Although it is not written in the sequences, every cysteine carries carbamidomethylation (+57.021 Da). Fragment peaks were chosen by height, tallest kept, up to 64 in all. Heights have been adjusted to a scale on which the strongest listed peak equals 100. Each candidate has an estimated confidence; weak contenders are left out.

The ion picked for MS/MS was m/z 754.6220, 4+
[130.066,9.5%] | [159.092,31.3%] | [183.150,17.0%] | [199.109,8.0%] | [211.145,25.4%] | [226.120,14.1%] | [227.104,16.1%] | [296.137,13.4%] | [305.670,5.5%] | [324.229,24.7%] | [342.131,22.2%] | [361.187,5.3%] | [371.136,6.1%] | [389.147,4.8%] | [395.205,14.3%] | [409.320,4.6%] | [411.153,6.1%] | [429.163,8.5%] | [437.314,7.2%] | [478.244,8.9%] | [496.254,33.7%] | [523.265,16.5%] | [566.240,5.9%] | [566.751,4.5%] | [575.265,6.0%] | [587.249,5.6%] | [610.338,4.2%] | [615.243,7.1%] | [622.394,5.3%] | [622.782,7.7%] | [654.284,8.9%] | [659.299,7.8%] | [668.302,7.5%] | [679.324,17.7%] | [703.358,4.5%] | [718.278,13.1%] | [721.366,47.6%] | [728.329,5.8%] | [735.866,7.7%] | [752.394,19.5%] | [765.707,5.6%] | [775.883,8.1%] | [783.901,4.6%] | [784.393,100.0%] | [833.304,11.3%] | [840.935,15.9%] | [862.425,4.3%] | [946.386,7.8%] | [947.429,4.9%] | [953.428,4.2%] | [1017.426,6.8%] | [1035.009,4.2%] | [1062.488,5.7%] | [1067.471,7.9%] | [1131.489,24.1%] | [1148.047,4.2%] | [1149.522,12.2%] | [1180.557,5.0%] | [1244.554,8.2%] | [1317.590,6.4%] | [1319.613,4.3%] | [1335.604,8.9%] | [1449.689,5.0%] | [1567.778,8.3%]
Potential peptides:
- ASHVTPQPEDSWIPLLINAIDHCMN[+0.9840]R	99%
Monoisotopic mass: 3014.4379 Da
Mass error: +7.0 ppm
Cleavages seen: 17 of 25
Stretches of unproven order: A1-H3, P6-Q7, P8-E9, H22-R26
Labelled peaks:
imm W 159.092
int(IP-CO) 183.150
int(TP) 199.109
int(IP) 211.145
int(PQ) 226.120
int(PE) 227.104
b3 296.137
int(IPL) 324.229
int(PED) 342.131
b7++ 361.187
int(DSW-H2O) 371.136
int(DSW) 389.147
b4 395.205
int(PEDS) 429.163
int(IPLL) 437.314
b5-H2O 478.244
b5 496.254
y13+++ 523.265
y9++ 566.240
b11-NH3++ 566.751
b11++ 575.265
int(PEDSW) 615.243
int(PLLINA) 622.394
y10++ 622.782
b12-H2O++ 659.299
b12++ 668.302
y11++ 679.324
b7-H2O 703.358
y5 718.278
b7 721.366
int(PEDSWI) 728.329
y12++ 735.866
y19+++ 765.707
y13-NH3++ 775.883
y13++ 784.393
y6 833.304
y14++ 840.935
y7 946.386
y8 1017.426
y17++ 1035.009
b10 1062.488
y19++ 1148.047
b11 1149.522
y10 1244.554
b12-H2O 1317.590
b12 1335.604
y13 1567.778

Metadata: Sample organism: Homo sapiens. Proteins were digested with trypsin. Fragmented using HCD.